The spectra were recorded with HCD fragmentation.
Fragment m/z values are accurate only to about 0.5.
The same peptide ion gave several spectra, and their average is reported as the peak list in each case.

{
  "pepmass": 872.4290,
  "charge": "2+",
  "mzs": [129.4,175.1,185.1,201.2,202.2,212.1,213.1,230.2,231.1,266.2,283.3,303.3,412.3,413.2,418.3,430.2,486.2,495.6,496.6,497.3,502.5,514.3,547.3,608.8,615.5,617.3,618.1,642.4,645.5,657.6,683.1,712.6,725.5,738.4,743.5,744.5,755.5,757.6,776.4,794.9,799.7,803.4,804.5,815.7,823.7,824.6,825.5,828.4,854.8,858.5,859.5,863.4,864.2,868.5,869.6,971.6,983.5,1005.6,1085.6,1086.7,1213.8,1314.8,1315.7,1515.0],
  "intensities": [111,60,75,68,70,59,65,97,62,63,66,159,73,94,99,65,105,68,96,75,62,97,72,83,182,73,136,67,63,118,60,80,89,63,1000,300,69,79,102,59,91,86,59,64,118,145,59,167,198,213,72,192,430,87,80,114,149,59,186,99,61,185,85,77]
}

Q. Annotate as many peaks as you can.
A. 303.3 -> y2 +RK, 418.3 -> y3 +D, 547.3 -> y4 +E, 743.5 -> y6 +PV, 858.5 -> y7 +D, 971.6 -> y8 +I, 486.2 -> y8 2+, 1085.6 -> y9 +N, 1213.8 -> y10 +Q, 1314.8 -> y11 +T, 1515.0 -> y13 +AE, 230.2 -> b2 +QT, 430.2 -> b4 +AE, 725.5 -> y6-H2O, 212.1 -> b2-H2O, 213.1 -> b2-NH3, 283.3 -> b3-H2O, 412.3 -> b4-H2O, 413.2 -> b4-NH3, 514.3 -> b5-NH3, 642.4 -> b6-NH3, 755.5 -> b7-H2O, 868.5 -> b8-H2O, 983.5 -> b9-H2O, 202.2 -> a2, 799.7 -> b14 2+ or y14-H2O 2+, 863.4 -> precursor-H2O 2+, 744.5 -> y6 isotope, 859.5 -> y7 isotope, 1086.7 -> y9 isotope, 1315.7 -> y11 isotope

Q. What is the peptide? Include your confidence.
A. QTAETQNIDPVEDRK
Estimated confidence: 99%